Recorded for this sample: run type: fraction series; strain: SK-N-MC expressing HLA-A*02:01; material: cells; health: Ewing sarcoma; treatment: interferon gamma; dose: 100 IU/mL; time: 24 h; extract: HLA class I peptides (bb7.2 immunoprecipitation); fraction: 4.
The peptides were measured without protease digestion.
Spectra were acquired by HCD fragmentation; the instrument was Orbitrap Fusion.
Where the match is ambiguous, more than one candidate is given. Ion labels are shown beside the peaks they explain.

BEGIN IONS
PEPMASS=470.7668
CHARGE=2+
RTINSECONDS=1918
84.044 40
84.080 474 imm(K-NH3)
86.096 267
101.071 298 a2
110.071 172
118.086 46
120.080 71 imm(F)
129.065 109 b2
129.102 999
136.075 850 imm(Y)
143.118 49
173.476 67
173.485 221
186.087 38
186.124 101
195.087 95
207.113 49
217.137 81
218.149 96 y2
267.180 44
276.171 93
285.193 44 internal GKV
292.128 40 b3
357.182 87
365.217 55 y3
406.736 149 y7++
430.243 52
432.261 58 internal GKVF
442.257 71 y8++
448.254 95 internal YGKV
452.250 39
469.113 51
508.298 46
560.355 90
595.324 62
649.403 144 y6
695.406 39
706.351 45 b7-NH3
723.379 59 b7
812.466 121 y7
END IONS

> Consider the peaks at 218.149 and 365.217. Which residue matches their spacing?
Gap of 147.068 observed, consistent with residue mass 147.068 for phenylalanine (F).

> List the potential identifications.
GAYGKVFKA
Match probability: 0.99
Alternative assignments: none in contention

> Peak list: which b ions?
b2, b3 and b7.

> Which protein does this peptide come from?
Cyclin-dependent kinase 6 (CDK6, Q00534), residues 22 to 30.

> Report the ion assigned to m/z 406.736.
The annotation at m/z 406.736 is y7++, which stands for the last 7 residues (YGKVFKA), charge 2+.

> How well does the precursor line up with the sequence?
The m/z should be 470.7662 in theory, so the error is +1.3 ppm.